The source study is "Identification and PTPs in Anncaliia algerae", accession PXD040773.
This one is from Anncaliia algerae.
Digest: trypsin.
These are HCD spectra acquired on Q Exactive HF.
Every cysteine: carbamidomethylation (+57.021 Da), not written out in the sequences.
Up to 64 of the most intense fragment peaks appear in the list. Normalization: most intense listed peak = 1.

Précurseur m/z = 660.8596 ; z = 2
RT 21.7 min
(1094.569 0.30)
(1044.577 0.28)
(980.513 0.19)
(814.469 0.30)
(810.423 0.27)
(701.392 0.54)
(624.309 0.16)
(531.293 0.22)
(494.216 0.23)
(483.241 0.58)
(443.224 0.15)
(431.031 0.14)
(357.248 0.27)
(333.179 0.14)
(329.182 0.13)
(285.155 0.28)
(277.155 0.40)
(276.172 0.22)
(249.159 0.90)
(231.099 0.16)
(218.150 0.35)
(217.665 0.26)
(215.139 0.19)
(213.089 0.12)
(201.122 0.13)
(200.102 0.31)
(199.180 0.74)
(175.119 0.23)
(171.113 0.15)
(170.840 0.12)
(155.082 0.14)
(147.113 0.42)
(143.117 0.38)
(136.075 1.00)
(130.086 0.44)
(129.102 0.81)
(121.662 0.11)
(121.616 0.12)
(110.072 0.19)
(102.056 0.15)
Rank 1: IYTEIGLANQAK [0.99]
Modified residues: none; Chemical formula: C59H97N15O19; Theoretical neutral mass: 1319.7085 Da; Precursor error: -2.9 ppm; Matched intensity: 60%; Protein: Aminopeptidase (H312_00581, A0A059F3S8); Protein positions: 259-270; Precursor neutral mass: 1319.705 Da
Labelled peaks: 136.075 is Y immonium | 249.159 is a2+ | 129.102 is y1-H2O+ | 701.392 is y7+ | 130.086 is y1-NH3+ | 147.113 is y1+ | 277.155 is b2+ | 143.117 is internal IG-CO | 218.150 is y2+ | 200.102 is internal QA | 814.469 is y8+ | 1044.577 is y10+ | 531.293 is y5+ | 231.099 is internal TE | 171.113 is internal IG | 443.224 is y4-NH3+ | 102.056 is E immonium | 201.122 is y2-NH3+ | 329.182 is y3-NH3+ | 213.089 is internal TE-H2O